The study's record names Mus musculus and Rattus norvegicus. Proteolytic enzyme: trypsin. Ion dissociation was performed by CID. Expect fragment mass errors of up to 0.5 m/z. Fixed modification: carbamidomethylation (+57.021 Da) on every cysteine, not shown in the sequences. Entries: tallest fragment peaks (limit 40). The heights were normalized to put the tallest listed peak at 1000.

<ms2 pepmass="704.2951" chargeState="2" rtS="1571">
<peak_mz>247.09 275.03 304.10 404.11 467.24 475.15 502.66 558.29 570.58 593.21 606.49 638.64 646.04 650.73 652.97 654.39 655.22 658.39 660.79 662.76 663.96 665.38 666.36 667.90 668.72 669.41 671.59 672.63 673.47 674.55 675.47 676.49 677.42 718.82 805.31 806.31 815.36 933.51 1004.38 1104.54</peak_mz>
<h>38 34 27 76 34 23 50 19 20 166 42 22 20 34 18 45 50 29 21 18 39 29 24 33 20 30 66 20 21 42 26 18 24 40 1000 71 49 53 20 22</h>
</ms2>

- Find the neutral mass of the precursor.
  1406.576 Da = 2 × (m/z − 1.00728).

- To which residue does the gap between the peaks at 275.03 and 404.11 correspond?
  Peak-to-peak difference 129.08; matches glutamate (E), residue mass 129.04.

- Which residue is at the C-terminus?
  Arginine, symbol R.

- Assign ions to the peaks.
  247.09: a2+; 275.03: b2+; 304.10: y2+; 404.11: b3+; 467.24: y7++; 475.15: b4+; 502.66: y8++; 593.21: y4+; 805.31: y6+; 806.31: y6+ isotope; 815.36: b7+; 933.51: y7+; 1104.54: b9+

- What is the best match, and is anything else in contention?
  {"(pyro)-QYEAKPDCEER": "near certain, 99%"}

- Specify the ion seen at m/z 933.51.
  m/z: 933.51 | Ion: y7+ | Description: the last 7 residues (KPDCEER), charge 1+

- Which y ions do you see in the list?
  y2, y4, y6, y7 and y8.